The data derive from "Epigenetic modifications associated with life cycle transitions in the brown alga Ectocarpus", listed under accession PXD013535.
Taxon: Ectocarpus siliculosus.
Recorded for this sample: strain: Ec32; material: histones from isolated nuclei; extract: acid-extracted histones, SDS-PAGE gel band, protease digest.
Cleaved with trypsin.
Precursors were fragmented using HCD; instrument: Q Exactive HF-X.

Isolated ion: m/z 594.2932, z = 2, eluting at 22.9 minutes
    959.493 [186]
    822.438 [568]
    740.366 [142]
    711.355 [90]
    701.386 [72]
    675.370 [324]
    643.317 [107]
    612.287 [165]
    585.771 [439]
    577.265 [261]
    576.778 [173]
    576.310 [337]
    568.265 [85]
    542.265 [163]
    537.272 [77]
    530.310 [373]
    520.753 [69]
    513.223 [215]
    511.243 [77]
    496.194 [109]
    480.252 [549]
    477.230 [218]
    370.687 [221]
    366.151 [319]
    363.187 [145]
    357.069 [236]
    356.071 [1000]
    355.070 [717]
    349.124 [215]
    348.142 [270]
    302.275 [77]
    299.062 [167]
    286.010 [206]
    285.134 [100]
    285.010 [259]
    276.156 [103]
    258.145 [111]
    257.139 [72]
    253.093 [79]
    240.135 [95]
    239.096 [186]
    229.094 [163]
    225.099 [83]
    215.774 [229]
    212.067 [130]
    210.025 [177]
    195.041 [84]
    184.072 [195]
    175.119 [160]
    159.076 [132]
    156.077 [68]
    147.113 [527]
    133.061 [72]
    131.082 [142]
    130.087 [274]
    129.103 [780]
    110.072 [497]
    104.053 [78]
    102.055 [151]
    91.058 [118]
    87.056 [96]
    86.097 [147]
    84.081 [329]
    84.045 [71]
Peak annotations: y1-H2O (129.103), y7 (822.438), y8++ (480.252), y1 (147.113), imm. H (110.072), imm. K-NH3 (84.081), y6 (675.370), b3 (366.151), y1-NH3 (130.087), b3-H2O (348.142), y4 (477.230), b3-NH3 (349.124), b4 (513.223), y8 (959.493), b5 (612.287), b2 (229.094), imm. E (102.055), y3 (363.187), b2-NH3 (212.067), y2-H2O (258.145), b4-NH3 (496.194), y2 (276.156), int(HF) (285.134), a1 (87.056), b6 (711.355), y9++ (537.272), int(HF-CO) (257.139), imm. E-H2O (84.045)
First choice: NNHFVVNSEK, 0.99
Calculated monoisotopic mass: 1186.5731 Da | Matched intensity: 49% | Cleavages seen: 9 of 9 | Protein match: mRNA binding protein (Esi_0007_0148, D8LRS9) | Protein positions: 270-279 | Stretches of unproven order: none